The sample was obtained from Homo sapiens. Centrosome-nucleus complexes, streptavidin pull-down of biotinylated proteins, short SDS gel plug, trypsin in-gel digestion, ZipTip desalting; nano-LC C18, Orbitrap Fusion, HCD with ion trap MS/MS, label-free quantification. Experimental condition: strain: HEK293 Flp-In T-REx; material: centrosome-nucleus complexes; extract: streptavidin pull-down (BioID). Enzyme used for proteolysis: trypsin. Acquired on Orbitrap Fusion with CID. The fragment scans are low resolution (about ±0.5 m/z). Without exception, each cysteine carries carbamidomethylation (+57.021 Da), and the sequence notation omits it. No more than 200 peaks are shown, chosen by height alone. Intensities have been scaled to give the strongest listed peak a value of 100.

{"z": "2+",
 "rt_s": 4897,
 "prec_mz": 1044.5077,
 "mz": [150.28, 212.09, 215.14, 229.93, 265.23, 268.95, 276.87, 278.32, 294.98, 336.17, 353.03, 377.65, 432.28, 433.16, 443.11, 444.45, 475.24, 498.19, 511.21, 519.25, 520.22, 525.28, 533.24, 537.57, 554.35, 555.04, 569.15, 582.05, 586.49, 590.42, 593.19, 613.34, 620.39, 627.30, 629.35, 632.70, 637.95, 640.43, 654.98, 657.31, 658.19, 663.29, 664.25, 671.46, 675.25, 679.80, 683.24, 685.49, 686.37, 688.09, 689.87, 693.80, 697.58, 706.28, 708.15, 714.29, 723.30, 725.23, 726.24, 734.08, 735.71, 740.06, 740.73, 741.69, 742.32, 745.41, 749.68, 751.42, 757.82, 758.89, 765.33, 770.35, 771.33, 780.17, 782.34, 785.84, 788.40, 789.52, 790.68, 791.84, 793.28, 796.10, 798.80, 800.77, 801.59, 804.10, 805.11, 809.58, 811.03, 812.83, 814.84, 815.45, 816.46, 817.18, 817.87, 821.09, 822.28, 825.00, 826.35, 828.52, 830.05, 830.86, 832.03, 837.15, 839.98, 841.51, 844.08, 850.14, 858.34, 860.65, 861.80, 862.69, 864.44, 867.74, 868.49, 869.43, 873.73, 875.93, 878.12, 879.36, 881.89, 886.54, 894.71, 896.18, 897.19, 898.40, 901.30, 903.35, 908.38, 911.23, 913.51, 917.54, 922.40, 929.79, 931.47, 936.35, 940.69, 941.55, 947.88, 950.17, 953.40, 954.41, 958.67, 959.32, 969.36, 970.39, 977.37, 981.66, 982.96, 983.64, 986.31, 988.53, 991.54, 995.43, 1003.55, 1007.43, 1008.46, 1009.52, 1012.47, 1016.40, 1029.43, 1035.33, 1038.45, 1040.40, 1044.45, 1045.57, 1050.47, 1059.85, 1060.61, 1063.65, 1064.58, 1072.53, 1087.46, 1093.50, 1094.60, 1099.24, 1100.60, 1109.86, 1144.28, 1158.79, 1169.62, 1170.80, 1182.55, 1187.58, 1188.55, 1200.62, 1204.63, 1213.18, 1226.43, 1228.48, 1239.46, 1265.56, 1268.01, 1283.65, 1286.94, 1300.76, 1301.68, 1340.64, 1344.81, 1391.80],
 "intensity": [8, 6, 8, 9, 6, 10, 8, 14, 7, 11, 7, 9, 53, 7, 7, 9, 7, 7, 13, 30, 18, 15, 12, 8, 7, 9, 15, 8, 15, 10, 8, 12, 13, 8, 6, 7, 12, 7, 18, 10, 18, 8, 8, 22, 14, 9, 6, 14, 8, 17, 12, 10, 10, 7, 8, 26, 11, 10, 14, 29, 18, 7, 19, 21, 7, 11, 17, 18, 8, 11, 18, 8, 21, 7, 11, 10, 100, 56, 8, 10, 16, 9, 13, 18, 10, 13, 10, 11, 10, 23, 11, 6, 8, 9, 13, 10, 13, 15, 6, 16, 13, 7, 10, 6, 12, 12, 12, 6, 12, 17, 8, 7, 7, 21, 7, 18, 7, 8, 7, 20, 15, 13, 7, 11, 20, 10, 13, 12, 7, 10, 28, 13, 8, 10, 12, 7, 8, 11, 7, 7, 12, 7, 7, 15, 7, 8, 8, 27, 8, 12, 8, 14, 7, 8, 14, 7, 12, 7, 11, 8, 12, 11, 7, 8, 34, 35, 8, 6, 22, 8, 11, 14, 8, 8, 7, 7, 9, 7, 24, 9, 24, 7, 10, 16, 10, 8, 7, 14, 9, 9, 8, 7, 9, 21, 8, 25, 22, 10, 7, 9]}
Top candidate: TQPSSGVDSAVGTLPATSPQST
Assignment confidence: probable, 90%
Mods: none
Elemental formula: C86H142N24O36
Calculated mass: 2087.0019 Da
Error: -0.5 ppm
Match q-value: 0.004
From protein: Treacle protein (TCOF1, Q13428)
Precursor neutral mass: 2087.001 Da
What each peak is: 432.28: y4, 519.25: y5, 620.39: y6, 788.40: y8, 901.30: y9, 1158.79: y12, 657.31: b7, 1029.43: b11, 1187.58: b13, 1300.76: b14, 770.35: y8-H2O, 212.09: b2-H2O, 640.43: b7-NH3, 913.51: b10-NH3, 1012.47: b11-NH3, 1169.62: b13-H2O, 1283.65: b14-NH3, 629.35: a7, 433.16: y4 isotope, 789.52: y8 isotope, 1170.80: b13-H2O isotope, 1188.55: b13 isotope, 1301.68: b14 isotope